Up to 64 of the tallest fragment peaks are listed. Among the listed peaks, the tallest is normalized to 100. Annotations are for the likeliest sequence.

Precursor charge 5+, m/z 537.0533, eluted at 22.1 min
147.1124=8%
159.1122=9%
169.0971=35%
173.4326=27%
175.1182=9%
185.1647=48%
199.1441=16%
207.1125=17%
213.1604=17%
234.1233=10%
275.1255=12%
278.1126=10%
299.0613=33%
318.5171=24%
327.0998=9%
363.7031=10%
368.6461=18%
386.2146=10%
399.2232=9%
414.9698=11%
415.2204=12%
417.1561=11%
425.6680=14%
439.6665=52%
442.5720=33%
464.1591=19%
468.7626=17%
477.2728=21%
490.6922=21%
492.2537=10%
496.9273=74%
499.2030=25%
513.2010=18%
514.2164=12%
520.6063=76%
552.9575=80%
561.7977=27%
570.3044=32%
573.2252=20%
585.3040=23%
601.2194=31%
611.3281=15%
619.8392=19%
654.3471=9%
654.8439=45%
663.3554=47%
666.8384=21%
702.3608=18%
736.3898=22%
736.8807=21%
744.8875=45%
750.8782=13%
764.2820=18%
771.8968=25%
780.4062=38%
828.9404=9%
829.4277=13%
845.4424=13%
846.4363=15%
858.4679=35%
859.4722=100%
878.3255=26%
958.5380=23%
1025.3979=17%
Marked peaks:
y1 +R 175.1182
y4 +GPG 386.2146
y7 2+ +PSR 363.7031
y9 2+ +AR 477.2728
y9 3+ 318.5171
y11 2+ +GE 570.3044
y12 2+ +V 619.8392
y13 2+ +S 663.3554
y13 3+ 442.5720
y14 2+ +Y 744.8875
y14 3+ 496.9273
y15 2+ +A 780.4062
y15 3+ 520.6063
y16 3+ +P 552.9575
b2 +YM[+31.9898] 327.0998
b3 +H 464.1591
b4 +H 601.2194
b5 +Y 764.2820
b6 +N 878.3255
b6 2+ 439.6665
b7 +F 1025.3979
b7 2+ 513.2010
y9-NH3 2+ 468.7626
y11-NH3 2+ 561.7977
y13-H2O 2+ 654.3471
y13-NH3 2+ 654.8439
y15-NH3 2+ 771.8968
a4 573.2252
internal PA 169.0971
internal HH 275.1255
internal YN 278.1126
Assignment: YM[+31.9898]HHYNFPAYSVGEARPSRGPGR
Posterior probability: 0.85
Other possibilities: something unlisted (confidence 0.15)
Molecular formula: C118H169N37O34S
Calculated mass: 2680.2353 Da
Error: -1.9 ppm
Explained intensity: 58%
Bonds covered: 15 of 22
Protein: Polyribonucleotide nucleotidyltransferase (pnp, Q18BI4)
Organism: Clostridioides difficile
Measured neutral mass: 2680.230 Da
Order not fixed by the main ion series: Y1-M2, G13-E14, A15-R16, P17-R19, G20-G22

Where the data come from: Biological source: Clostridioides difficile 630. Enzymatic digestion was performed using trypsin. These are HCD spectra acquired on Orbitrap Fusion.